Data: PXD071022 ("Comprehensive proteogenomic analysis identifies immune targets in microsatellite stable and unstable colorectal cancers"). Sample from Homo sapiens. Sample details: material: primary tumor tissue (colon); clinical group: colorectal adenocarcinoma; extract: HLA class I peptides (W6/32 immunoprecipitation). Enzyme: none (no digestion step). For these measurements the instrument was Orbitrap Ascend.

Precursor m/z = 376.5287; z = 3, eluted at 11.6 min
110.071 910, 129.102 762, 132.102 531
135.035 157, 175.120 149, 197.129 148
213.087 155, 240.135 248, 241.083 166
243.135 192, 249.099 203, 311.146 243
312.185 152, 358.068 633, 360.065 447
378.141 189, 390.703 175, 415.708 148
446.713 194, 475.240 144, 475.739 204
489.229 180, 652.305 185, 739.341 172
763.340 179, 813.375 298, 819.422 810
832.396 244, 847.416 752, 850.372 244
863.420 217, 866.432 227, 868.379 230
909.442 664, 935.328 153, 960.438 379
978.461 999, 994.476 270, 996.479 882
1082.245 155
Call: KEKQHEESL (90%)
Modified residues: none
Molecular formula: C47H78N14O18
Monoisotopic mass: 1126.5619 Da
Precursor mass error: +2.1 ppm
Bonds covered: 3 of 8
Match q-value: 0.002
From protein: Uveal autoantigen with coiled-coil domains and ankyrin repeats (UACA, Q9BZF9)
Organism: Homo sapiens
Precursor neutral mass: 1126.564 Da
Order taken from the database: K1-E6
Fragment matches:
978.461  b8-H2O
110.071  immonium H
996.479  b8
909.442  b7
132.102  y1
240.135  b2-H2O
446.713  b7-NH3(2+)
390.703  b6(2+)